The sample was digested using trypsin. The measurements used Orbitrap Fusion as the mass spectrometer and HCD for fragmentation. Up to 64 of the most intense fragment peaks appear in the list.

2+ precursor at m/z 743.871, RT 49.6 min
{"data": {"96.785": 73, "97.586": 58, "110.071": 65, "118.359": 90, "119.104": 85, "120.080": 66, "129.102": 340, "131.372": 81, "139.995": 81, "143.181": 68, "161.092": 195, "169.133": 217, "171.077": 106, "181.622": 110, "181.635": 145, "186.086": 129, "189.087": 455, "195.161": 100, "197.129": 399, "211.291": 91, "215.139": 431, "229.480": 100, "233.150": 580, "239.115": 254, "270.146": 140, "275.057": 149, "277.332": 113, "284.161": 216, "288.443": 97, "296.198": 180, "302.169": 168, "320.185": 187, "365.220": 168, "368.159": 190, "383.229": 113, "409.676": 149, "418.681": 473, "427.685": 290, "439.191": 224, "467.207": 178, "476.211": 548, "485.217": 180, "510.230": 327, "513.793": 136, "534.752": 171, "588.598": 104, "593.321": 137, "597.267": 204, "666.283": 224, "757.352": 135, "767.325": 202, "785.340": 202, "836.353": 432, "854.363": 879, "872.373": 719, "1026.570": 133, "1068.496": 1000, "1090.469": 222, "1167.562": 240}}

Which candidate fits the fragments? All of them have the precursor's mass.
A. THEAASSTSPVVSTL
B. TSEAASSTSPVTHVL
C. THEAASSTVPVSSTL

Answer: A
The b and y ion matches total 13 for A, 1 for B and 9 for C.

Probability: 99%
Peak annotations: [(1068.496, "b(11)+"), (854.363, "b(9)-H2O+"), (872.373, "b(9)+"), (233.150, "y(2)+"), (476.211, "b(10)-H2O++"), (189.087, "ST internal"), (215.139, "y(2)-H2O+"), (197.129, "PV internal"), (510.230, "b(5)+"), (427.685, "b(9)-H2O++"), (239.115, "b(2)+"), (1167.562, "b(12)+"), (666.283, "b(7)-H2O+"), (439.191, "b(4)+"), (169.133, "PV-CO internal"), (284.161, "SPV internal"), (597.267, "b(6)+"), (767.325, "b(8)-H2O+"), (785.340, "b(8)+"), (161.092, "ST-CO internal"), (368.159, "b(3)+"), (320.185, "y(3)+"), (485.217, "b(10)++"), (296.198, "PVV internal"), (534.752, "b(11)++"), (302.169, "y(3)-H2O+"), (757.352, "a(8)+"), (383.229, "SPVV internal"), (171.077, "ST-H2O internal"), (110.071, "imm. H")]